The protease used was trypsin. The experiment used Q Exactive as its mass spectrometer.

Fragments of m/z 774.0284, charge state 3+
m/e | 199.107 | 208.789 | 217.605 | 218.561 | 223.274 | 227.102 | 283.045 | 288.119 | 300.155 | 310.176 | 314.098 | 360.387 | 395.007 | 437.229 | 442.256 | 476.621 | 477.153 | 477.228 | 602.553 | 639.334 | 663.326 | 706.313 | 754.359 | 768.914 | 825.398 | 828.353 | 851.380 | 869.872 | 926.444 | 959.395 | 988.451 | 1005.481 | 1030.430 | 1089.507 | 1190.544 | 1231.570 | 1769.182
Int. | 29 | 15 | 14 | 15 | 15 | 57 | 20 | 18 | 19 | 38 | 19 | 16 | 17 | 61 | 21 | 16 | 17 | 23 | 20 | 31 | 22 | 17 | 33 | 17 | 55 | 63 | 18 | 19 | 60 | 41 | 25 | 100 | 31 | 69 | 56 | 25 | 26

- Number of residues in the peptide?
  It has 19 residues.

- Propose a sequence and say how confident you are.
  WIHPEIDNPEYTADSEIYK (99%)

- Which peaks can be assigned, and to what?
  199.11: internal-PE-CO, 227.10: internal-PE, 288.12: internal-TAD, 310.18: y2, 437.23: b3, 639.33: y5, 663.33: b5, 754.36: y6, 825.40: y7, 926.44: y8, 988.45: b8-NH3, 1005.48: b8, 1089.51: y9, 1231.57: b10

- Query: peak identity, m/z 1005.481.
  m/z 1005.481 = b8; the first 8 residues (WIHPEIDN), charge 1+.

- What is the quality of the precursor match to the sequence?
  m/z calculated: 774.0305. Resulting error: -2.7 ppm.